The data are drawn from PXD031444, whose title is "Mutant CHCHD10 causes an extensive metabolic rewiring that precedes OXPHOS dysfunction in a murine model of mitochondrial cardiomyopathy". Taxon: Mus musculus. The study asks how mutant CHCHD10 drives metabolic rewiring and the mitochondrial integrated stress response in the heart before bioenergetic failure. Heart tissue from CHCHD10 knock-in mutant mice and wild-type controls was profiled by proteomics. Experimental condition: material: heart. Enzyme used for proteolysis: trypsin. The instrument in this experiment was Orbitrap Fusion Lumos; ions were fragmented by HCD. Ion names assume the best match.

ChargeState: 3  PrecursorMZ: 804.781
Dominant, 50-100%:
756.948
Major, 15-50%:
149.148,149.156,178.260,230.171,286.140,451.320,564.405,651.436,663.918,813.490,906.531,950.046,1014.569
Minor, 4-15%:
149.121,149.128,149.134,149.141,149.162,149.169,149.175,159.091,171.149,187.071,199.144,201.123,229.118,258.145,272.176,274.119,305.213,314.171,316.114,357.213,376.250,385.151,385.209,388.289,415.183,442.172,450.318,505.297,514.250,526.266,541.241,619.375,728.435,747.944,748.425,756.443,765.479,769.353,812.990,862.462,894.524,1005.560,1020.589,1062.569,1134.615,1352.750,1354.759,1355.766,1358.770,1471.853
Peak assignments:
y1 +K(+304.21): 451.320
y2 +L: 564.405
y3 +S: 651.436
y4 +N: 765.479
y5 +E: 894.524
y6^2 +K(+304.21): 663.918
y7^2 +E: 728.435
y8^2 +G: 756.948
y9^2 +I: 813.490
y10^2 +W: 906.531
y11^2 +S: 950.046
y12^2 +E: 1014.569
b2 +AD: 187.071
b3 +V: 286.140
b4 +V: 385.209
b5 +E: 514.250
y8-H2O^2: 747.944
y12-H2O^2: 1005.560
b7-H2O: 769.353
a3: 258.145
a4: 357.213
internal VV-CO: 171.149
internal VV: 199.144
internal SL: 201.123
internal VE: 229.118
internal SW: 274.119
internal DVV: 314.171
internal GEK(+304.21): 619.375
W immonium: 159.091
intact tag: 305.213
Rank 1: ADVVESWIGEK(+304.21)ENSLK(+304.21) - 99%
Theoretical neutral mass: 2411.3193 Da
Explained intensity: 63%
Bonds covered: 14 of 15
Species: Mus musculus
Stretches of unproven order: A1-D2